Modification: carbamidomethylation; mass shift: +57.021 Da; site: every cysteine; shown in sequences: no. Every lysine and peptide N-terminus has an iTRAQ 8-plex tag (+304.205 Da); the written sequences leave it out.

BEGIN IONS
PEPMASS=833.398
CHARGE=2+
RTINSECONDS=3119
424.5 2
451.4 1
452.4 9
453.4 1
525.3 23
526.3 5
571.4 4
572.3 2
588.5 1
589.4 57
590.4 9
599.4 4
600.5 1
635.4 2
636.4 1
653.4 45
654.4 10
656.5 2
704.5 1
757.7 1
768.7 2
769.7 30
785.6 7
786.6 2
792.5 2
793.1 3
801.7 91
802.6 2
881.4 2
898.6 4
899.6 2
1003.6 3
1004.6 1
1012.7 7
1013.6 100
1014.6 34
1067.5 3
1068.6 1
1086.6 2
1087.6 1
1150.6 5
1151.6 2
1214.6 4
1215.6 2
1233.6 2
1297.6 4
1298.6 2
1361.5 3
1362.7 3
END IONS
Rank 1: FFGEIDPSM(ox)M(ox)R [firm, 99%]
Modifications: oxidation on M9 and oxidation on M10; Elemental formula: C66[13C]7H112N17[15N]O22S2; Intensity explained: 51%; Observed mass: 1664.781 Da
Peak assignments: 653.4 y5, 1067.5 y9, 1214.6 y10, 452.4 b1, 599.4 b2, 656.5 b3, 785.6 b4, 898.6 b5, 1013.6 b6, 525.3 y9-18^2, 571.4 a2, 453.4 b1 isotope, 600.5 b2 isotope, 654.4 y5 isotope, 786.6 b4 isotope, 899.6 b5 isotope, 1014.6 b6 isotope, 1068.6 y9 isotope, 1215.6 y10 isotope

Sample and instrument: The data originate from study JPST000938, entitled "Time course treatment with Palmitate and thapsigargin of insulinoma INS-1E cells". This one is from Rattus rattus. Sample conditions: material: INS-1E insulinoma cells; strain: INS-1E. Proteins were subjected to digestion with trypsin. Run on LTQ Orbitrap Velos, fragmented with CID. Fragments were measured at unit resolution, so match them within 0.5 m/z.